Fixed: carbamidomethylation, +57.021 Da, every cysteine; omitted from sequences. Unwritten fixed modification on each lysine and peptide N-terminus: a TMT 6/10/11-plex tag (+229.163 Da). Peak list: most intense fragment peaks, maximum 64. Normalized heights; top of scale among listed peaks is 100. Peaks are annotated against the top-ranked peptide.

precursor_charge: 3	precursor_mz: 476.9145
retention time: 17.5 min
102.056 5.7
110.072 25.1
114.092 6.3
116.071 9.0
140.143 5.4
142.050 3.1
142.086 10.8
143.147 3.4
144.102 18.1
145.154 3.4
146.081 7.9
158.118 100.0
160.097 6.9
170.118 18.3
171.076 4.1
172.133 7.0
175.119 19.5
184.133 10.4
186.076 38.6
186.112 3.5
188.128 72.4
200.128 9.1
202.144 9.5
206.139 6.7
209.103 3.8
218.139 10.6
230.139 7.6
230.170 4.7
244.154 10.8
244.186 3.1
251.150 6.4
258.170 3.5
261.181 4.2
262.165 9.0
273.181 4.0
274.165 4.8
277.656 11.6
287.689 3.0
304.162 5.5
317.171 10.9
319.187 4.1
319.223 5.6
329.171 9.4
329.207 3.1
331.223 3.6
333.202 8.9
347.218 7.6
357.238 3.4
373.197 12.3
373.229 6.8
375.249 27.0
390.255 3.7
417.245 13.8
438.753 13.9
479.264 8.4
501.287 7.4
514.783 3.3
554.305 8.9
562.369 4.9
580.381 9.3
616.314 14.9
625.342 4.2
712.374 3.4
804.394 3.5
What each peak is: {"175.12": "y_1", "304.16": "y_2", "417.25": "y_3", "554.31": "y_4", "277.66": "y_4^2", "625.34": "y_5", "712.37": "y_6", "373.23": "b_1", "501.29": "b_2", "616.31": "b_3", "804.39": "b_5", "102.06": "immonium E", "110.07": "immonium H", "230.17": "tag ion"}
Call: E[+14.0157]QDTSAHLER (0.90)
Elemental formula: C56[13C]4H98N17[15N]O22; Matched intensity: 19%; Bonds covered: 9 of 9

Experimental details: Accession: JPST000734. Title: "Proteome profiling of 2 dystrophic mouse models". This one is from Mus musculus. Experimental condition: strain: C57BL/6 background; material: tibialis anterior muscle; health: mixed: healthy and Duchenne muscular dystrophy models; time: 80 weeks of age; multiplexed genotypes: wild type, mdx, mdx52 (3 mice each); fraction: IEF fraction 49. Protein cleavage by trypsin. Which instrument and fragmentation? Q Exactive and HCD.